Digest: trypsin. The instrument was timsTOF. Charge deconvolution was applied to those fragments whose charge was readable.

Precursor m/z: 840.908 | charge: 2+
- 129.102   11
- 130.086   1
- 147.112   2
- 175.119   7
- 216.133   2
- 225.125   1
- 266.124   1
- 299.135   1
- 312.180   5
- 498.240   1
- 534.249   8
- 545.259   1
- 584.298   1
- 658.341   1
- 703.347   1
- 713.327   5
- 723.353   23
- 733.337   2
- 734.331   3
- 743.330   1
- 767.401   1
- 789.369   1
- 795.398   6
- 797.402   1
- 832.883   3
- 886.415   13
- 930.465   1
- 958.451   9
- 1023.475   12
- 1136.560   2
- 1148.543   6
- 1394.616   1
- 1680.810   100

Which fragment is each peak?
175.119,y1+
216.133,b2+
312.180,y2+
498.240,y4+
545.259,b5+
658.341,b6+
723.353,y6+
733.337,y12++
767.401,a7+
795.398,b7+
797.402,y13++
886.415,y7+
930.465,a8+
958.451,b8+
1023.475,y8+
1136.560,y9+
1680.810,p+

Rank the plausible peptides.
1. SKAEELHYPQGEHR: firm, 99%